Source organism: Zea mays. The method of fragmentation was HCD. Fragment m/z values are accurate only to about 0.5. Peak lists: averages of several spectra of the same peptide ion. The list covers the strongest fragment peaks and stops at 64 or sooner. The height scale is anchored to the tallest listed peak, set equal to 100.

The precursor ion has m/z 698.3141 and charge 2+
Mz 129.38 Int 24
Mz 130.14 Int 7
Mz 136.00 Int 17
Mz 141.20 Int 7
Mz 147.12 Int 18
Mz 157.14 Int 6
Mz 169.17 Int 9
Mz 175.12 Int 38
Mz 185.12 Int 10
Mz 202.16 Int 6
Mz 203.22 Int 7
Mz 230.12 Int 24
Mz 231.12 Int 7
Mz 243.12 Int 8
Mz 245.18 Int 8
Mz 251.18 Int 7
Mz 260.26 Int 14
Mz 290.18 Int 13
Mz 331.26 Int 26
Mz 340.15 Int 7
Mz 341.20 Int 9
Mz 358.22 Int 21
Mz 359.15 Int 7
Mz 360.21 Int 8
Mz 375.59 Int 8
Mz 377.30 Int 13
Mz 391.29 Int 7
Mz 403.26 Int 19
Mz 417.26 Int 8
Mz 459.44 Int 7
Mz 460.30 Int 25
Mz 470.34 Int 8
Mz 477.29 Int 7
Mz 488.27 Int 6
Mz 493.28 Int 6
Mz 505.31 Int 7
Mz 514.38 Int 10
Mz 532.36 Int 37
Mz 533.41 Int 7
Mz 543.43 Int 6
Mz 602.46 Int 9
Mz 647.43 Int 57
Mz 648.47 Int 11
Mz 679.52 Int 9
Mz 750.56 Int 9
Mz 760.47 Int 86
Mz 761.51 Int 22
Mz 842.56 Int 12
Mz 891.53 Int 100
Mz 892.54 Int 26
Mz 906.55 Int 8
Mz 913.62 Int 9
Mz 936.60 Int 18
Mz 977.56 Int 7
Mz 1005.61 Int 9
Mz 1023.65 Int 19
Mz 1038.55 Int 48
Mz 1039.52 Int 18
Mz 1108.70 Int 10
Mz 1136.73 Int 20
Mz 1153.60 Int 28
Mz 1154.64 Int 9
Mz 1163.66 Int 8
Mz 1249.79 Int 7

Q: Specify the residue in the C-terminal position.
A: Arginine, symbol R.

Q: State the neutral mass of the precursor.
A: Result 1394.614 Da; calc: (m/z − 1.00728) × 2.

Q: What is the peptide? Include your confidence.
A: {"GANDFMLDEIDR": "99%"}

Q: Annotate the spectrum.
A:
157.14  y1-H2O+
175.12  y1+
243.12  b3+
290.18  y2+
340.15  b4-H2O+
341.20  b4-NH3+
358.22  b4+
359.15  b4+ isotope
403.26  y3+
477.29  a5+
488.27  b5-NH3+
505.31  b5+
514.38  y4-H2O+
532.36  y4+
533.41  y4+ isotope
647.43  y5+
648.47  y5+ isotope
760.47  y6+
761.51  y6+ isotope
891.53  y7+
892.54  y7+ isotope
1038.55  y8+
1039.52  y8+ isotope
1153.60  y9+
1154.64  y9+ isotope

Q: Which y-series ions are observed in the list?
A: y1, y2, y3, y4, y5, y6, y7, y8 and y9.

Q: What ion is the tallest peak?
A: It is y7+ at m/z 891.53: the last 7 residues (MLDEIDR), charge 1+.

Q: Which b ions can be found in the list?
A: b3, b4 and b5.